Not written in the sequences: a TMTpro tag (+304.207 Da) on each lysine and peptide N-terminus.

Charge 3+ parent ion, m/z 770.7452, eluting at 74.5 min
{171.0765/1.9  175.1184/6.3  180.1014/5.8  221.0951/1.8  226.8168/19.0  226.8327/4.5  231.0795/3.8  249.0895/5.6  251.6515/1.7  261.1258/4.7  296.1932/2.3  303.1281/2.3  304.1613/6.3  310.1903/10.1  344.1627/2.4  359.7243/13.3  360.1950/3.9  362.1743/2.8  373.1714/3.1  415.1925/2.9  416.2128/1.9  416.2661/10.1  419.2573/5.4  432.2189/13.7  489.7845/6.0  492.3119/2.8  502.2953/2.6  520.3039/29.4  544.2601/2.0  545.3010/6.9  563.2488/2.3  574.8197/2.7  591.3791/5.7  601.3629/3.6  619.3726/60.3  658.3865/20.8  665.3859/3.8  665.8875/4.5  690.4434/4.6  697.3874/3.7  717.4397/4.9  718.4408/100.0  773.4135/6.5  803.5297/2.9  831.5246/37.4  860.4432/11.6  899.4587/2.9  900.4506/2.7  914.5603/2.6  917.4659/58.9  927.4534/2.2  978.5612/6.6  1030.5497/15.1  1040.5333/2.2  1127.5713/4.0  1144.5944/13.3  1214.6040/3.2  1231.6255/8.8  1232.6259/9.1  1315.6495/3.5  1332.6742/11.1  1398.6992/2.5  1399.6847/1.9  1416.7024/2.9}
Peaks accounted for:
y1	175.1184
y2	304.1613
y3	432.2189
y4	545.3010
y5	658.3865
y6	773.4135
y7	860.4432
y8	917.4659
y9	1030.5497
y10	1144.5944
y11	1231.6255
y12	1332.6742
b1	419.2573
b2	520.3039
b3	619.3726
b4	718.4408
b5	831.5246
b6	978.5612
y3-NH3	415.1925
y8-H2O	899.4587
y10-NH3	1127.5713
y11-NH3	1214.6040
y12-NH3	1315.6495
b2-H2O	502.2953
b3-H2O	601.3629
b6-CH4SO	914.5603
a2	492.3119
a3	591.3791
a4	690.4434
a5	803.5297
internal M(ox)T-CO	221.0951
internal M(ox)T-H2O	231.0795
internal M(ox)T	249.0895
internal IM(ox)	261.1258
internal TSN	303.1281
internal IM(ox)T-H2O	344.1627
internal VIM(ox)	360.1950
internal IM(ox)T	362.1743
internal LGSD	373.1714
internal TSNL	416.2128
y11 isotope	1232.6259
Interpretation: NTVVIM(ox)TSNLGSDLIQER
Estimated confidence: 0.99
Modifications: oxidation on M6
Elemental formula: C91[13C]7H169N25[15N]2O34S
Calculated monoisotopic mass: 2309.2222 Da
Explained intensity: 82%

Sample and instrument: The proteins underwent trypsin digestion. Spectra were acquired on Orbitrap Fusion Lumos.